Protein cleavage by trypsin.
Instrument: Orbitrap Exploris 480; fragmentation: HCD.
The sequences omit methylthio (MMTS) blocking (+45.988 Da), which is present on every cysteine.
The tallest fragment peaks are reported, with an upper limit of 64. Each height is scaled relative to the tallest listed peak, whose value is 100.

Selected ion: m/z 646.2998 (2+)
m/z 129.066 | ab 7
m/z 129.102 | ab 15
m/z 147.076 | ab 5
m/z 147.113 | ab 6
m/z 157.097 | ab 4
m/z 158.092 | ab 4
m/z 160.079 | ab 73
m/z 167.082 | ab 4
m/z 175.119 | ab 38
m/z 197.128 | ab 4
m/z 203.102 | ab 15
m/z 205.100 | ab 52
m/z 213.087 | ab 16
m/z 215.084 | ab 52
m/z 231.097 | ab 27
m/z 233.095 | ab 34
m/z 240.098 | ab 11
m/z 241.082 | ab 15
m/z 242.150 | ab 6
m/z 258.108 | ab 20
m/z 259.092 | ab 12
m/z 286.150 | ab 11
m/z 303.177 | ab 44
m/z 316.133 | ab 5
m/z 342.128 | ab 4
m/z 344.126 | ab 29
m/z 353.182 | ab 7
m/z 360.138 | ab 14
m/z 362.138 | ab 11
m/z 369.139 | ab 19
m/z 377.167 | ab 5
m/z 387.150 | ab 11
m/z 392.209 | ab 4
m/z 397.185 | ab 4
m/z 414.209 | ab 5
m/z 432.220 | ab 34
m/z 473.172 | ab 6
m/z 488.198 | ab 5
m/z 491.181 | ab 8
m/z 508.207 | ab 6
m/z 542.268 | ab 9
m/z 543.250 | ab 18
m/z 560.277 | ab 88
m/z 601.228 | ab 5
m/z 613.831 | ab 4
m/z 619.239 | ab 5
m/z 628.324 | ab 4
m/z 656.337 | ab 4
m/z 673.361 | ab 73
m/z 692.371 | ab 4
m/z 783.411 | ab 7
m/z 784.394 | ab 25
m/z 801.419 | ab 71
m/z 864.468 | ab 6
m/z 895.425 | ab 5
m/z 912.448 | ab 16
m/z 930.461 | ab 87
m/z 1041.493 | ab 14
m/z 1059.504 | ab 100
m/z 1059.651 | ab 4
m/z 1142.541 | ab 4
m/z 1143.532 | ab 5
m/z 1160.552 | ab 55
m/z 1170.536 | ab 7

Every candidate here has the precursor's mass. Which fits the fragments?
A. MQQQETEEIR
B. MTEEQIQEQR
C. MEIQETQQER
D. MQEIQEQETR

B, namely MTEEQIQEQR. Tally of matched b and y ions: 2 for A, 13 for B, 4 for C and 2 for D.

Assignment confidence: 99%
Fragment annotation: [(1059.50, "y8"), (560.28, "y4"), (930.46, "y7"), (673.36, "y5"), (801.42, "y6"), (1160.55, "y9"), (215.08, "b2-H2O"), (205.10, "a2"), (303.18, "y2"), (175.12, "y1"), (432.22, "y3"), (233.10, "b2"), (344.13, "b3-H2O"), (231.10, "int TE"), (784.39, "y6-NH3"), (258.11, "int EQ"), (369.14, "int EEQ-H2O"), (543.25, "y4-NH3"), (213.09, "int TE-H2O"), (912.45, "y7-H2O"), (203.10, "int TE-CO"), (241.08, "int EE-H2O"), (1041.49, "y8-H2O"), (360.14, "int TEE"), (259.09, "int EE"), (240.10, "int EQ-H2O"), (286.15, "y2-NH3"), (387.15, "int EEQ"), (362.14, "b3"), (542.27, "y4-H2O"), (491.18, "b4"), (783.41, "y6-H2O"), (242.15, "int QI"), (473.17, "b4-H2O"), (601.23, "b5-H2O"), (414.21, "y3-H2O"), (488.20, "int TEEQ"), (619.24, "b5"), (1143.53, "y9-NH3"), (1142.54, "y9-H2O"), (158.09, "y1-NH3"), (392.21, "y6-H2O^2"), (342.13, "int TEE-H2O"), (656.34, "y5-NH3")]